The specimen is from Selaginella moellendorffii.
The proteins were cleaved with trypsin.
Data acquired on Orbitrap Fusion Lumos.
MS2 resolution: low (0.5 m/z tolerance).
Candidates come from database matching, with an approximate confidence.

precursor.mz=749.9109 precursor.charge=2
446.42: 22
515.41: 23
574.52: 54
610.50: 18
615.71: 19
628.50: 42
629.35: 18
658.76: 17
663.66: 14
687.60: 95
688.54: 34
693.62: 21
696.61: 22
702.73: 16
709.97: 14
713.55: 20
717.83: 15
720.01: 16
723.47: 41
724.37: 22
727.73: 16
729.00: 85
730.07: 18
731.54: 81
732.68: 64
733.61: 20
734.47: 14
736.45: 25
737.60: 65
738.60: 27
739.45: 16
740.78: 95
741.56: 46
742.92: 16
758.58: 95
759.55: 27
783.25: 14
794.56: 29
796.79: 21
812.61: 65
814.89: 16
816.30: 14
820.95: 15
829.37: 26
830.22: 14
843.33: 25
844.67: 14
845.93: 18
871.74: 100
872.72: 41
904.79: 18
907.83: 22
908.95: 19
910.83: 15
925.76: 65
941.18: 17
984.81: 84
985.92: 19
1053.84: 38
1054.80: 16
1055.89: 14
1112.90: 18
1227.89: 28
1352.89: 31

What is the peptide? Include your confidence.
1. DGVDGALLALQDALK 99%

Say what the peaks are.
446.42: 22 y4
515.41: 23 b6
574.52: 54 y5
610.50: 18 b7-H2O
615.71: 19 unassigned
628.50: 42 b7
629.35: 18 b7 13C
658.76: 17 unassigned
663.66: 14 unassigned
687.60: 95 y6
688.54: 34 y6 13C
693.62: 21 unassigned
696.61: 22 unassigned
702.73: 16 unassigned
709.97: 14 unassigned
713.55: 20 a8
717.83: 15 unassigned
720.01: 16 unassigned
723.47: 41 unassigned
724.37: 22 unassigned
727.73: 16 unassigned
729.00: 85 unassigned
730.07: 18 unassigned
731.54: 81 unassigned
732.68: 64 unassigned
733.61: 20 unassigned
734.47: 14 unassigned
736.45: 25 unassigned
737.60: 65 unassigned
738.60: 27 unassigned
739.45: 16 unassigned
740.78: 95 parent-H2O(2+)
741.56: 46 unassigned
742.92: 16 unassigned
758.58: 95 y7
759.55: 27 y7 13C
783.25: 14 unassigned
794.56: 29 b9-H2O
796.79: 21 unassigned
812.61: 65 b9
814.89: 16 unassigned
816.30: 14 unassigned
820.95: 15 unassigned
829.37: 26 unassigned
830.22: 14 unassigned
843.33: 25 unassigned
844.67: 14 unassigned
845.93: 18 unassigned
871.74: 100 y8
872.72: 41 y8 13C
904.79: 18 unassigned
907.83: 22 unassigned
908.95: 19 unassigned
910.83: 15 unassigned
925.76: 65 b10
941.18: 17 unassigned
984.81: 84 y9
985.92: 19 y9 13C
1053.84: 38 b11
1054.80: 16 b11 13C
1055.89: 14 unassigned
1112.90: 18 y11
1227.89: 28 y12
1352.89: 31 b14

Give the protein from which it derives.
Conserved oligomeric Golgi complex subunit 2 (SELMODRAFT_115746, D8SFL5), residues 104 to 118; the same sequence is also encoded elsewhere (other genes: 1).